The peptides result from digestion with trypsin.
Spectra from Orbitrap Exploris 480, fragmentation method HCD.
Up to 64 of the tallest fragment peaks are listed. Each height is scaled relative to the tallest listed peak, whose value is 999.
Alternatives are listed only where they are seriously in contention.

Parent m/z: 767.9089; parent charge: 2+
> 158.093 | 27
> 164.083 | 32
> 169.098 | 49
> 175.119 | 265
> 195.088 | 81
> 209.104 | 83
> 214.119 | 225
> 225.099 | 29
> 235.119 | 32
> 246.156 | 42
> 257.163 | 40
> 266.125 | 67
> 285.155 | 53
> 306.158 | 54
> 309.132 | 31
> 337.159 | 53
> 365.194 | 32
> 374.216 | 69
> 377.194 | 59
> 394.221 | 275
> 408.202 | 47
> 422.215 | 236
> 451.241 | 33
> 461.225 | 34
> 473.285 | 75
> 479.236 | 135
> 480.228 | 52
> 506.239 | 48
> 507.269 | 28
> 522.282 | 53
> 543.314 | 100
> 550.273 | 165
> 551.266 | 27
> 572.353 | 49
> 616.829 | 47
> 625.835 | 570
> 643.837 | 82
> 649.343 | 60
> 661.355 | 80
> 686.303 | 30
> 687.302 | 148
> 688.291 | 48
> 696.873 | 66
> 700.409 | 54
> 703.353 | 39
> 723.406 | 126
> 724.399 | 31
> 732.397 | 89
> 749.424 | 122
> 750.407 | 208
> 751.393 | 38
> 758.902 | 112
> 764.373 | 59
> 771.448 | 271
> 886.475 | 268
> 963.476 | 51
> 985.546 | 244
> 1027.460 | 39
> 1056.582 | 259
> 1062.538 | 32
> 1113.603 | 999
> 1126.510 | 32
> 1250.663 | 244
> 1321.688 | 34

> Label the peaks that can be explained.
158.093,y1-NH3
175.119,y1
195.088,internal-HG
209.104,internal-AH
214.119,b3
246.156,y2
257.163,a4
266.125,internal-AHG
285.155,b4
365.194,internal-HGAV
374.216,y3
394.221,a5
422.215,b5
451.241,a6
461.225,b6-H2O
473.285,y4
479.236,b6
522.282,a7
550.273,b7
572.353,y5
616.829,y12-H2O 2+
625.835,y12 2+
649.343,b8
661.355,y13 2+
696.873,y14 2+
700.409,y6
732.397,y15 2+
758.902,precursor-H2O 2+
764.373,b9
771.448,y7
886.475,y8
963.476,b11
985.546,y9
1056.582,y10
1062.538,b12
1113.603,y11
1250.663,y12
1321.688,y13

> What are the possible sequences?
AAAAHGAVDAQVVQAR 99%

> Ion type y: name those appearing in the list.
y1, y2, y3, y4, y5, y6, y7, y8, y9, y10, y11, y12, y13, y14 and y15.

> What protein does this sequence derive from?
Talin-1 (A0A8R2M506), residues 1799 to 1814; the same sequence is also encoded elsewhere (other genes: 10).